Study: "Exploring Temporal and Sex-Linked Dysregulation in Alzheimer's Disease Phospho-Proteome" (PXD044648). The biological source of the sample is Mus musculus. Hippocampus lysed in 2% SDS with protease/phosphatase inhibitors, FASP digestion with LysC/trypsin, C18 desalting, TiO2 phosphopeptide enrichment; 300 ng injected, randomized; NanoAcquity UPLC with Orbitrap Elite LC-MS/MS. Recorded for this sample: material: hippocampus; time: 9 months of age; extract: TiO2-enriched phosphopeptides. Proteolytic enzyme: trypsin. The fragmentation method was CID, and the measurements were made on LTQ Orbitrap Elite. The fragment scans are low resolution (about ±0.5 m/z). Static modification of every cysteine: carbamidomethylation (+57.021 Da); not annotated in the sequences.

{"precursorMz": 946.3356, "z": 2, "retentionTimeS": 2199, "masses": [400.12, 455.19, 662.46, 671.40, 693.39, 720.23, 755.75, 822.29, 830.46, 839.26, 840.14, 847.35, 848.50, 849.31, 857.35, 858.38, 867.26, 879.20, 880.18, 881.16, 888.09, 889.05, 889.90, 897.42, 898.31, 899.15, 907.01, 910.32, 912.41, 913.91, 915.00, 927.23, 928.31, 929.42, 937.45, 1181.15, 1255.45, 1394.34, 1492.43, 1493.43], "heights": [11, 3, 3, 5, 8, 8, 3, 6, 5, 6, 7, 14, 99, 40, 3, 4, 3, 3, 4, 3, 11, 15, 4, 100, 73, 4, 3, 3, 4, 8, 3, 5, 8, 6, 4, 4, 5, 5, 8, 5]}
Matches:
#1 RENPPVEDS(ph)S(ph)DEDDK | high, 90%
Molecular formula: C68H108N20O39P2; Calculated mass: 1890.6558 Da; Intensity explained: 29%; Bond coverage: 3 of 14; Source protein: Dolichyl-diphosphooligosaccharide--protein glycosyltransferase subunit STT3B (Stt3b, Q3TDQ1); Protein positions: 487-501; Neutral mass: 1890.657 Da; Order taken from the database: R1-N3, P4-V6, D8-K15
Identified fragments:
400.12	b3+
693.39	b6+
822.29	b7+
857.35	y7-H3PO4+
897.42	prec-H3PO4++
1181.15	y9-H2O+
1394.34	y12-H3PO4+
1492.43	y12+
1493.43	y12+ iso1